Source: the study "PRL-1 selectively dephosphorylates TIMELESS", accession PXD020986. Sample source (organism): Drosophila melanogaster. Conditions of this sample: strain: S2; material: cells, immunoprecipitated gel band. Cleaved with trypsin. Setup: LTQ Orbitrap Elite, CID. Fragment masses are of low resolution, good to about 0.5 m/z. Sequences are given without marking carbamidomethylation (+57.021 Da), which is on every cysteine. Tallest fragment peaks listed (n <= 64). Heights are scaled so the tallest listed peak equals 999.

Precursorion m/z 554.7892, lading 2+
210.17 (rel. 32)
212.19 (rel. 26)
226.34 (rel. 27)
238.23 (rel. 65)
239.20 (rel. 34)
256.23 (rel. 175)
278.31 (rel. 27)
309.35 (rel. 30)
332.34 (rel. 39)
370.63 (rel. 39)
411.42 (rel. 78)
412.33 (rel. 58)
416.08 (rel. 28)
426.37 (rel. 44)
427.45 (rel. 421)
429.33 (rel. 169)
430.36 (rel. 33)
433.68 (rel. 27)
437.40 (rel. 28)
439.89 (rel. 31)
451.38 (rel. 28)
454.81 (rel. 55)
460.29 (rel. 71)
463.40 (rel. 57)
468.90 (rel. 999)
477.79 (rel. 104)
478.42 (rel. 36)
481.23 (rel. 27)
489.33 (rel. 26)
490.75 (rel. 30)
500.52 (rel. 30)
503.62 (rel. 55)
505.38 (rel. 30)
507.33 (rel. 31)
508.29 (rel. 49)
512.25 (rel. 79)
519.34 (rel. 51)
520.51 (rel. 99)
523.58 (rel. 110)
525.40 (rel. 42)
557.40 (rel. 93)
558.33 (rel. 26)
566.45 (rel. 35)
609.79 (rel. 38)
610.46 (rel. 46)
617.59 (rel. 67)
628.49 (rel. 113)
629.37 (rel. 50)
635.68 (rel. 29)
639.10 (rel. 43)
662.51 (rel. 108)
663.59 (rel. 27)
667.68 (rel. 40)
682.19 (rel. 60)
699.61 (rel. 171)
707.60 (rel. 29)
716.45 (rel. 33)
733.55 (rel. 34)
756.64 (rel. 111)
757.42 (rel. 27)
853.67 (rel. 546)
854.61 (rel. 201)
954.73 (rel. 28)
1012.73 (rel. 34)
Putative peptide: PGTPGAAGAPGQK
Confidence in the match: 0.99
Backbone bonds with an ion: 9 of 12; Residues the ladder does not order: P1-G2, G11-K13
Ions assigned:
210.17 (rel. 32) (?)
212.19 (rel. 26) (?)
226.34 (rel. 27) (?)
238.23 (rel. 65) (b3-H2O)
239.20 (rel. 34) (?)
256.23 (rel. 175) (b3)
278.31 (rel. 27) (?)
309.35 (rel. 30) (?)
332.34 (rel. 39) (y3)
370.63 (rel. 39) (?)
411.42 (rel. 78) (y4-H2O)
412.33 (rel. 58) (?)
416.08 (rel. 28) (?)
426.37 (rel. 44) (?)
427.45 (rel. 421) (y10++)
429.33 (rel. 169) (y4)
430.36 (rel. 33) (y4 iso1)
433.68 (rel. 27) (?)
437.40 (rel. 28) (?)
439.89 (rel. 31) (?)
451.38 (rel. 28) (?)
454.81 (rel. 55) (?)
460.29 (rel. 71) (?)
463.40 (rel. 57) (b6-H2O)
468.90 (rel. 999) (y11-H2O++)
477.79 (rel. 104) (y11++)
478.42 (rel. 36) (?)
481.23 (rel. 27) (b6)
489.33 (rel. 26) (?)
490.75 (rel. 30) (?)
500.52 (rel. 30) (y5)
503.62 (rel. 55) (?)
505.38 (rel. 30) (?)
507.33 (rel. 31) (?)
508.29 (rel. 49) (?)
512.25 (rel. 79) (?)
519.34 (rel. 51) (?)
520.51 (rel. 99) (?)
523.58 (rel. 110) (?)
525.40 (rel. 42) (?)
557.40 (rel. 93) (y6)
558.33 (rel. 26) (y6 iso1)
566.45 (rel. 35) (?)
609.79 (rel. 38) (?)
610.46 (rel. 46) (?)
617.59 (rel. 67) (?)
628.49 (rel. 113) (y7)
629.37 (rel. 50) (y7 iso1)
635.68 (rel. 29) (?)
639.10 (rel. 43) (?)
662.51 (rel. 108) (b9-H2O)
663.59 (rel. 27) (b9-H2O iso1)
667.68 (rel. 40) (?)
682.19 (rel. 60) (?)
699.61 (rel. 171) (y8)
707.60 (rel. 29) (?)
716.45 (rel. 33) (?)
733.55 (rel. 34) (?)
756.64 (rel. 111) (y9)
757.42 (rel. 27) (?)
853.67 (rel. 546) (y10)
854.61 (rel. 201) (y10 iso1)
954.73 (rel. 28) (y11)
1012.73 (rel. 34) (?)